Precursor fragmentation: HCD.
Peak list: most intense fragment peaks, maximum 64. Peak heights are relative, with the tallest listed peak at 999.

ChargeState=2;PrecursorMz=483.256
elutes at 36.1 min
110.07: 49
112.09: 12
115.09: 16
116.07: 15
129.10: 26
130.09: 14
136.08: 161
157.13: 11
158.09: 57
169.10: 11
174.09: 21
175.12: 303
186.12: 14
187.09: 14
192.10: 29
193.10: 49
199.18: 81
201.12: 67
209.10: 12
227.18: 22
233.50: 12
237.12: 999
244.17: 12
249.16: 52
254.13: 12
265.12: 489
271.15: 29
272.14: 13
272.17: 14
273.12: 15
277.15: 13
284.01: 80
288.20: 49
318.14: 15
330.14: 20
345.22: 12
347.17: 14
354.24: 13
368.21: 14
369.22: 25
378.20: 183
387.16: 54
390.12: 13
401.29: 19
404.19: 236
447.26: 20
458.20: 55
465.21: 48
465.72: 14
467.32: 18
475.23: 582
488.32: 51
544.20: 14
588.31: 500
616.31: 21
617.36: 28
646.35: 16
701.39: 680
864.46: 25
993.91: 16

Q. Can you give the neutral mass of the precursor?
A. Applying (m/z − 1.00728) × 2 yields 964.497 Da.

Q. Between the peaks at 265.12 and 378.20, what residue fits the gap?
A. The interval measures 113.08 and matches leucine or isoleucine (L/I), residue mass 113.08.

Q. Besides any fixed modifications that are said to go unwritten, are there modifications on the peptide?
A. None.

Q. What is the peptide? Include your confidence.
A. TYLIAGGDR [99%]

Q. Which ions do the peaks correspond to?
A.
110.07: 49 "unknown"
112.09: 12 "immonium R-NH3"
115.09: 16 "unknown"
116.07: 15 "unknown"
129.10: 26 "unknown"
130.09: 14 "unknown"
136.08: 161 "immonium Y"
157.13: 11 "unknown"
158.09: 57 "y1-NH3"
169.10: 11 "unknown"
174.09: 21 "unknown"
175.12: 303 "y1"
186.12: 14 "unknown"
187.09: 14 "unknown"
192.10: 29 "unknown"
193.10: 49 "unknown"
199.18: 81 "internal LI-CO"
201.12: 67 "unknown"
209.10: 12 "unknown"
227.18: 22 "internal LI"
233.50: 12 "unknown"
237.12: 999 "a2"
244.17: 12 "unknown"
249.16: 52 "internal YL-CO"
254.13: 12 "unknown"
265.12: 489 "b2"
271.15: 29 "unknown"
272.14: 13 "y2-H2O"
272.17: 14 "unknown"
273.12: 15 "y2-NH3"
277.15: 13 "internal YL"
284.01: 80 "unknown"
288.20: 49 "unknown"
318.14: 15 "unknown"
330.14: 20 "y3-NH3"
345.22: 12 "unknown"
347.17: 14 "y3"
354.24: 13 "unknown"
368.21: 14 "unknown"
369.22: 25 "unknown"
378.20: 183 "b3"
387.16: 54 "y4-NH3"
390.12: 13 "unknown"
401.29: 19 "unknown"
404.19: 236 "y4"
447.26: 20 "unknown"
458.20: 55 "y5-NH3"
465.21: 48 "unknown"
465.72: 14 "unknown"
467.32: 18 "unknown"
475.23: 582 "y5"
488.32: 51 "unknown"
544.20: 14 "unknown"
588.31: 500 "y6"
616.31: 21 "unknown"
617.36: 28 "unknown"
646.35: 16 "unknown"
701.39: 680 "y7"
864.46: 25 "y8"
993.91: 16 "unknown"

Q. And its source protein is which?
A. Glucokinase regulatory protein (GCKR, Q14397), residues 135 to 143.

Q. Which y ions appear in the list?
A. y1, y3, y4, y5, y6, y7 and y8.

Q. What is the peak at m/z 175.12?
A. For m/z 175.12, the assignment is y1: the last residue (R), charge 1+.

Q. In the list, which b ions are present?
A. b2 and b3.